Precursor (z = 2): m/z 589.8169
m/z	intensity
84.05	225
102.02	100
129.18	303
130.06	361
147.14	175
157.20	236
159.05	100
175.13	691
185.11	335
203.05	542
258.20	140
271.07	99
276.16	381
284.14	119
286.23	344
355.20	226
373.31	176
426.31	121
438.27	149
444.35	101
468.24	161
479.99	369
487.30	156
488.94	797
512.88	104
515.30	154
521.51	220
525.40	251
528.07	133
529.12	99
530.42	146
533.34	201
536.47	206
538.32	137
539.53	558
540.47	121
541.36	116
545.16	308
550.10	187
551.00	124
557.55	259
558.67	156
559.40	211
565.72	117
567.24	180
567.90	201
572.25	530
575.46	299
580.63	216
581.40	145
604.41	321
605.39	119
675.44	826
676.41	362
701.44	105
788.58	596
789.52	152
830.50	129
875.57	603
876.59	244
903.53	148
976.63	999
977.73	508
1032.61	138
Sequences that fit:
  TTTSLAAKEEK 99%
Formula: C49H87N13O20 | Mass error: +0.2 ppm | Bonds covered: 9 of 10 | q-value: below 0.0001 | Protein match: Uncharacterized protein (TGME49_245640, A0A125YPZ5) | Precursor neutral mass: 1177.619 Da
Labelled peaks:
129.18	y1-H2O
147.14	y1
175.13	a2
185.11	b2-H2O
203.05	b2
258.20	y2-H2O
276.16	y2 or a3
286.23	b3-H2O
373.31	b4-H2O
488.94	y9++
533.34	y4
539.53	y10++
575.46	b6
604.41	y5
605.39	y5 iso1
675.44	y6
676.41	y6 iso1
788.58	y7
789.52	y7 iso1
875.57	y8
876.59	y8 iso1
903.53	b9
976.63	y9
977.73	y9 iso1
1032.61	b10

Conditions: The specimen is from Toxoplasma gondii. Protease used: trypsin. Note that the instrument was Orbitrap Eclipse. Expect fragment mass errors of up to 0.5 m/z.